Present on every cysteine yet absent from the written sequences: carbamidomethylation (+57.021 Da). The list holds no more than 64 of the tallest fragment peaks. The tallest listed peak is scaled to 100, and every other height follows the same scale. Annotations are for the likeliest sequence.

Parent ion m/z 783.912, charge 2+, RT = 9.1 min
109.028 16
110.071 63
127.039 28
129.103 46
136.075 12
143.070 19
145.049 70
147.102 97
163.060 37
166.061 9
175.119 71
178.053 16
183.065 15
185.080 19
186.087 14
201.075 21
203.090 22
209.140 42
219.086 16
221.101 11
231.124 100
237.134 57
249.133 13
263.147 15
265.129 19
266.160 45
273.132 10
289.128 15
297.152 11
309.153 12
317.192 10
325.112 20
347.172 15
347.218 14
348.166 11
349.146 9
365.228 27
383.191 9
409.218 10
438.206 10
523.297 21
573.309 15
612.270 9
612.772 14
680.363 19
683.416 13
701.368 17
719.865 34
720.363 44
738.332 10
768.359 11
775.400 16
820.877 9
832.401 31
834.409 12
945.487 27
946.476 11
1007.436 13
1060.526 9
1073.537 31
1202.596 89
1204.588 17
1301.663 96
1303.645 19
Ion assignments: 175.12 = y1 +R; 317.19 = y3 +AA; 573.31 = y5 +QQ; 701.37 = y6 +Q; 832.40 = y7 +M; 945.49 = y8 +L; 1073.54 = y9 +Q; 1202.60 = y10 +E; 1301.66 = y11 +V; 719.87 = y12(2+) +H; 266.16 = b2 +KH; 365.23 = b3 +V; 249.13 = b2-NH3; 347.22 = b3-H2O; 1303.65 = b11-H2O; 775.40 = precursor-NH3(2+); 110.07 = imm. H; 720.36 = y12(2+) 13C
Candidate peptides:
  KHVEQLMQQQAAR (99%)
Theoretical neutral mass: 1565.8096 Da | Share of listed intensity explained: 40% | Bonds covered: 10 of 12 | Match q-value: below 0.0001 | Protein's organism: Chlamydomonas reinhardtii

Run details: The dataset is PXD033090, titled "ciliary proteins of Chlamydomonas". The sample was sourced from Chlamydomonas reinhardtii. Sample details: strain: 21gr (CC-1690, mt+); genotype: wild type; material: cilia. Digestion: trypsin. Instrument = Q Exactive HF; fragmentation = HCD.